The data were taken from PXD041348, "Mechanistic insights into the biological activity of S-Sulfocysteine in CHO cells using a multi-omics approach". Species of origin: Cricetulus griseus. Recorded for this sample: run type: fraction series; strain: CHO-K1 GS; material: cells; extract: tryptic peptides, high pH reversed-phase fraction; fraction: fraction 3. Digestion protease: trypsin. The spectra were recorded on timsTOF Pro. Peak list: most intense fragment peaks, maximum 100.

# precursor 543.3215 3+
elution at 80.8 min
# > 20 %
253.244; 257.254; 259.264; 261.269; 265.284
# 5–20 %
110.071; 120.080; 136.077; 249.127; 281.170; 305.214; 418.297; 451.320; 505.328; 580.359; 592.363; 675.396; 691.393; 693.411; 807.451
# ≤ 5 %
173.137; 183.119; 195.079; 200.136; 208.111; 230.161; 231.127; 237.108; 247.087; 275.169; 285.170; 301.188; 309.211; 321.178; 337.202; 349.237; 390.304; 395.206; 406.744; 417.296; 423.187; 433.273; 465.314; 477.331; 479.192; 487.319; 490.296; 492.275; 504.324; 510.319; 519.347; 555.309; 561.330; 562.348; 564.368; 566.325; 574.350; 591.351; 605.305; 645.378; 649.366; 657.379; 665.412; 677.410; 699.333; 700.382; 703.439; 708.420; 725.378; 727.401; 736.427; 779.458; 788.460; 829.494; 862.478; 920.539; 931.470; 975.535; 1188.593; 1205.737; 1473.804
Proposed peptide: [TMTpro]-LSSTNLQEK[TMTpro] [0.99]
Modifications: a TMTpro tag on the N-terminus and a TMTpro tag on K9
Formula: C58[13C]14H124N14[15N]4O23
Theoretical neutral mass: 1626.9438 Da
Precursor mass error: -0.7 ppm
Share of listed intensity explained: 18%
Backbone bonds with an ion: 8 of 8
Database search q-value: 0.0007
Observed mass: 1626.943 Da
Order not shown by the fragments: none
Labelled peaks:
* 451.320 = y1
* 580.359 = y2
* 708.420 = y3
* 418.297 = b1
* 505.328 = b2
* 592.363 = b3
* 693.411 = b4
* 807.451 = b5
* 920.539 = b6
* 562.348 = y2-H2O
* 691.393 = y3-NH3
* 487.319 = b2-H2O
* 574.350 = b3-H2O
* 675.396 = b4-H2O
* 390.304 = a1
* 477.331 = a2
* 564.368 = a3
* 665.412 = a4
* 779.458 = a5
* 305.214 = tag ion